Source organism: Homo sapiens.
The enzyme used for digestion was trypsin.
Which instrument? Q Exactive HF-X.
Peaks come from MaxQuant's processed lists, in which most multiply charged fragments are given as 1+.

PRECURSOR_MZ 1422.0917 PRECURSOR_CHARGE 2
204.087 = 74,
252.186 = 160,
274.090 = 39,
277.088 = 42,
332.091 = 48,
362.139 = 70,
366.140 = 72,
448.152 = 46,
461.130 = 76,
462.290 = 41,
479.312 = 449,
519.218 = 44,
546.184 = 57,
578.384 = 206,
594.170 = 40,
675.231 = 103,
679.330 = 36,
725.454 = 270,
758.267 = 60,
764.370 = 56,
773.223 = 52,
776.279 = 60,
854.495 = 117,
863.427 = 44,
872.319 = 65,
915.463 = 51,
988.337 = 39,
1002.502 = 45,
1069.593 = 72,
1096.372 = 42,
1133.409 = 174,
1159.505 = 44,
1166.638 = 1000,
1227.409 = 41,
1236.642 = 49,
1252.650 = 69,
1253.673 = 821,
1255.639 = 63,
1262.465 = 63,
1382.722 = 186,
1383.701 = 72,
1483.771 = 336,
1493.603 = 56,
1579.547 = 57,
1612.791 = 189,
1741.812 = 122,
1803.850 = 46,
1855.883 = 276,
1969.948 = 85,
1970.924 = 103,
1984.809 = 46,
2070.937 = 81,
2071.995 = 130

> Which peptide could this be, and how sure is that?
DVM(+15.99)S(+79.97)DETNNEETESPSQEFVNITK(+4.03) - probable; DVM(+15.99)SDET(+79.97)NNEETESPSQEFVNITK(+4.03) - unlikely
Too few site-determining ions to place the modification firmly.

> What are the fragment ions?
mz,ion
252.186,y2
479.312,y4
578.384,y5
725.454,y6
854.495,y7
1069.593,y9
1166.638,y10
1253.673,y11
1382.722,y12
1483.771,y13
1612.791,y14
1741.812,y15
1855.883,y16
1969.948,y17
2070.937,y18
362.139,b3
462.290,y4-NH3
1236.642,y11-NH3
546.184,b5-H3PO4
675.231,b6-H3PO4
776.279,b7-H3PO4
1133.409,b10-H3PO4
1262.465,b11-H3PO4
1579.547,b14-H3PO4

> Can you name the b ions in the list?
b3.

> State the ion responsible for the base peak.
For m/z 1166.638, the assignment is y10: the last 10 residues (PSQEFVNITK), charge 1+.

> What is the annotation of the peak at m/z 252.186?
Ion: y2. m/z: 252.186. Corresponds to the last 2 residues (TK), charge 1+.